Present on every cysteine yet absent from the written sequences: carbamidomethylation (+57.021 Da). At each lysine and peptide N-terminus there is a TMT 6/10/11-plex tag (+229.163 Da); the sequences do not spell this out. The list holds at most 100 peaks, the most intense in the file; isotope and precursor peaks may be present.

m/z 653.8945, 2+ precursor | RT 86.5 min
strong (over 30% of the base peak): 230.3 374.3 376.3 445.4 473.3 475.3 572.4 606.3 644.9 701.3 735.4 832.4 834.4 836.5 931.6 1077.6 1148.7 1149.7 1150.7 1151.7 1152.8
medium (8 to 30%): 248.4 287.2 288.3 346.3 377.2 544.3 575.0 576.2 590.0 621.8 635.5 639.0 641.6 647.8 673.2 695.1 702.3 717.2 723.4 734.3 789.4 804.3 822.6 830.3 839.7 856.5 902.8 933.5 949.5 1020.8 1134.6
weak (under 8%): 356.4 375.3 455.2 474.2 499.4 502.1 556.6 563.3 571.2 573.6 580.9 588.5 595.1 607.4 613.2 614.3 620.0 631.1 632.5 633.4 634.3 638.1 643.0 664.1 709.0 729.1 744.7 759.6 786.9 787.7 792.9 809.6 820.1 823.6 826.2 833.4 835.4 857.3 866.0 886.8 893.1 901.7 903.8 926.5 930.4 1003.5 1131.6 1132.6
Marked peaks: y(1) 376.3, y(2) 475.3, y(3) 606.3, y(4) 735.4, y(5) 834.4, y(6) 933.5, b(1) 287.2, b(2) 374.3, b(3) 473.3, b(4) 572.4, b(5) 701.3, b(6) 832.4, b(7) 931.6, y(7)-NH3 1003.5, b(3)-H2O 455.2, a(2) 346.3, a(3) 445.4, p-H2O++ 644.9, b(2) iso1 375.3, y(1) iso1 377.2, b(3) iso1 474.2, b(4) iso1 573.6, y(3) iso1 607.4, b(5) iso1 702.3, b(6) iso1 833.4, y(5) iso1 835.4
Interpretation: GSVVEMVK - near certain, 99%
Modified residues: only the fixed ones
Elemental formula: C52[13C]8H105N11[15N]2O16S
Calculated monoisotopic mass: 1305.7732 Da
Precursor error: +1.0 ppm
Share of listed intensity explained: 53%
Cleavages seen: 7 of 7
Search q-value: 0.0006
Source protein: K Homology domain-containing protein (PAPYR_1255, A0ABQ8UU73)
Measured neutral mass: 1305.774 Da
Order not fixed by the main ion series: none

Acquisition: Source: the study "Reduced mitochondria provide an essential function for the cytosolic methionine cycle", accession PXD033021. Species sampled: Paratrimastix pyriformis. Experimental condition: material: cells; tmt channels: differential centrifugation subcellular fractions (LOPIT). Cleaved with trypsin. Fragmentation: CID; instrument: Orbitrap Fusion. The fragment scans are low resolution (about ±0.5 m/z).